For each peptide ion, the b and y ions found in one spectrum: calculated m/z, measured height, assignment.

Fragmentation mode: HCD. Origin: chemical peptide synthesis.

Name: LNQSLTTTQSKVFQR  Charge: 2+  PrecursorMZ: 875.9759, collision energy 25
175.119 30 y1
228.134 10 b2
356.193 20 b3
443.225 32 b4
450.246 50 y3
549.314 33 y4
556.309 17 b5
654.867 13 y11 2+
677.409 13 y5
698.383 25 y12 2+
762.412 44 y13 2+
764.441 30 y6
819.434 31 y14 2+
892.500 36 y7
993.548 41 y8
1094.595 62 y9
1195.643 100 y10
1301.706 25 b12
1308.727 27 y11
1395.759 37 y12
1523.818 11 y13

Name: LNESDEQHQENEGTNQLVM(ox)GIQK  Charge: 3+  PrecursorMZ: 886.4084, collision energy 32
147.113 26 y1
228.134 90 b2
275.171 35 y2
357.177 27 b3
388.255 12 y3
445.277 59 y4
592.312 85 y5
691.381 100 y6
804.465 74 y7
921.444 12 y16 2+
932.523 24 y8
953.396 16 b8
1046.566 26 y9
1081.454 14 b9
1107.508 9 y19 2+
1147.614 9 y10
1151.024 10 y20 2+
1204.635 23 y11
1324.540 10 b11

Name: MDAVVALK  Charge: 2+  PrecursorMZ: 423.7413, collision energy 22
147.113 4 y1
247.075 39 b2
260.197 4 y2
318.112 13 b3
331.234 8 y3
417.180 5 b4
430.302 20 y4
516.249 1 b5
529.371 15 y5
587.286 2 b6
600.408 67 y6
715.435 100 y7

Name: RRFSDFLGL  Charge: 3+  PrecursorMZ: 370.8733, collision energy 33
132.102 14 y1
157.108 1 b2 2+
189.123 7 y2
230.643 1 b3 2+
274.159 2 b4 2+
331.672 100 b5 2+
405.206 12 b6 2+
461.748 3 b7 2+
490.259 3 b8 2+
547.310 1 b4
662.337 2 b5
809.405 2 b6

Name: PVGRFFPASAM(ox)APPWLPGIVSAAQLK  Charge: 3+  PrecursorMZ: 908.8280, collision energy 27
147.113 3 y1
197.128 1 b2
254.150 1 b3
260.197 3 y2
388.255 2 y3
401.224 1 b7 2+
410.251 1 b4
436.742 1 b8 2+
459.293 3 y4
480.259 3 b9 2+
492.298 18 y10 2+
515.777 11 b10 2+
530.330 3 y5
548.840 3 y11 2+
557.319 3 b5
589.295 23 b11 2+
617.362 7 y6
624.813 21 b12 2+
673.340 10 b13 2+
690.406 2 y13 2+
704.388 13 b6
716.430 7 y7
721.866 2 b14 2+
738.932 100 y14 2+
774.451 3 y15 2+
814.906 9 b15 2+
829.514 1 y8
871.448 12 b16 2+
886.536 4 y9
959.510 3 b9
983.588 62 y10
1011.048 1 y20 2+
1030.547 5 b10
1096.672 8 y11
1177.582 5 b11
1248.619 32 b12
1282.752 2 y12
1379.805 9 y13
1476.857 11 y14
1547.894 1 y15
1741.888 2 b16

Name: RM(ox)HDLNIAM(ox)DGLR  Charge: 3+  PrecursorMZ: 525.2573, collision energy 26
175.119 4 y1
278.618 28 b4 2+
304.144 3 b2
304.147 3 y5 2+
335.160 21 b5 2+
339.666 11 y6 2+
345.224 11 y3
392.182 100 b6 2+
396.208 5 y7 2+
441.203 2 b3
448.724 39 b7 2+
453.229 3 y8 2+
460.251 14 y4
484.243 21 b8 2+
556.230 13 b4
557.760 3 b9 2+
607.287 39 y5
669.314 8 b5
678.324 67 y6
783.357 21 b6
791.408 16 y7
905.451 21 y8

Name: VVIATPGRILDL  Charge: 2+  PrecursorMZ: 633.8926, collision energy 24
132.102 3 y1
199.144 100 b2
247.129 14 y2
312.228 45 b3
360.213 2 y3
383.265 31 b4
392.240 8 y7 2+
397.748 1 b8 2+
442.764 12 y8 2+
454.290 3 b9 2+
473.297 1 y4
478.282 1 y9 2+
484.313 25 b5
510.832 1 b10 2+
534.824 17 y10 2+
568.345 3 b11 2+
581.366 1 b6
584.358 1 y11 2+
629.398 1 y5
638.387 1 b7
686.420 2 y6
783.472 75 y7
794.488 1 b8
884.520 31 y8
907.572 3 b9
955.557 34 y9
1020.656 5 b10
1068.641 31 y10
1135.683 1 b11
1167.710 1 y11

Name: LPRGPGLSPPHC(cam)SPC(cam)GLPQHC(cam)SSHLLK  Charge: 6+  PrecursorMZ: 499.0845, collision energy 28
147.113 18 y1
187.144 2 y3 2+
211.144 2 b2
260.197 14 y2
289.674 6 b6 2+
346.216 6 b7 2+
373.281 7 y3
389.732 15 b8 2+
402.873 26 y10 3+
423.889 3 b12 3+
424.267 2 b4
438.259 3 b9 2+
452.900 16 b13 3+
485.250 3 b14 3+
491.250 26 y8 2+
510.340 3 y4
545.269 12 y14 3+
555.280 3 y9 2+
574.280 2 y15 3+
578.341 35 b6
595.296 7 b17 3+
603.806 100 y10 2+
627.647 2 b18 3+
635.330 5 b12 2+
660.348 2 y11 2+
670.333 7 b19 3+
673.310 8 y17 3+
678.846 24 b13 2+
684.404 9 y6
688.859 12 y12 2+
691.425 14 b7
705.661 8 y18 3+
738.012 16 y19 3+
767.022 5 y20 3+
768.874 6 y13 2+
778.457 9 b8
798.374 2 b22 3+
817.401 11 y14 2+
835.898 12 b16 2+
844.435 13 y7
940.932 2 y16 2+
981.493 13 y8
1206.605 5 y10

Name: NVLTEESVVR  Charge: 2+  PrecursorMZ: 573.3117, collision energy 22
175.119 4 y1
214.119 81 b2
274.187 3 y2
327.203 30 b3
359.690 1 y6 2+
373.256 2 y3
428.250 8 b4
460.288 7 y4
466.756 13 y8 2+
516.290 3 y9 2+
557.293 1 b5
589.330 11 y5
686.336 1 b6
718.373 19 y6
773.368 1 b7
819.421 62 y7
872.436 1 b8
932.505 100 y8
971.504 1 b9
1031.573 1 y9

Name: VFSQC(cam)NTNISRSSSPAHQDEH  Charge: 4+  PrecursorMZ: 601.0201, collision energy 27
156.077 10 y1
247.144 32 b2
285.119 7 y2
333.136 5 y5 2+
334.176 5 b3
400.146 3 y3
417.180 8 y7 2+
446.532 2 y12 3+
522.241 4 y14 3+
528.205 3 y4
555.924 5 y15 3+
593.938 11 y16 3+
647.282 42 y17 3+
665.264 4 y5
669.295 7 y12 2+
689.968 14 y18 3+
718.979 100 y19 3+
725.837 5 y13 2+
768.002 17 y20 3+
782.859 8 y14 2+
833.382 14 y15 2+
833.386 14 b15 2+
890.404 15 y16 2+
920.386 3 y8
970.419 40 y17 2+

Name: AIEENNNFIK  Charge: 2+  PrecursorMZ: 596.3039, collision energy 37
147.113 61 y1
185.128 100 b2
260.197 34 y2
314.171 8 b3
375.201 8 y6 2+
407.265 34 y3
521.308 27 y4
635.351 24 y5
749.394 42 y6
878.437 43 y7
1007.479 72 y8

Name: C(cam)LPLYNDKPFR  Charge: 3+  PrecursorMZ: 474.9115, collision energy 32
175.119 17 y1
210.124 2 y3 2+
274.122 19 b2
274.171 1 y4 2+
322.187 3 y2
331.685 1 y5 2+
388.706 9 y6 2+
419.240 48 y3
470.238 46 y7 2+
526.780 31 y8 2+
547.335 43 y4
551.273 1 b9 2+
575.306 100 y9 2+
631.848 1 y10 2+
662.362 13 y5
776.405 30 y6
939.468 60 y7
1004.487 5 b8
1052.552 18 y8

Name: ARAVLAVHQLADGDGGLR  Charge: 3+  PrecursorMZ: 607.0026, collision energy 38
175.119 28 y1
345.224 2 y3
402.246 71 y4
409.753 24 b8 2+
473.783 27 b9 2+
511.335 11 b5
517.273 3 y5
574.294 48 y6
582.372 57 b6
623.357 3 b12 2+
681.441 100 b7
689.321 17 y7
760.358 48 y8
818.500 24 b8
873.442 40 y9
1001.501 17 y10
1138.560 3 y11

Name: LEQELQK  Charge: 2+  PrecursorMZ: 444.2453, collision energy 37
147.113 69 y1
243.134 77 b2
275.171 83 y2
371.193 67 b3
388.255 100 y3
500.235 18 b4
517.298 47 y4
645.357 52 y5
774.399 71 y6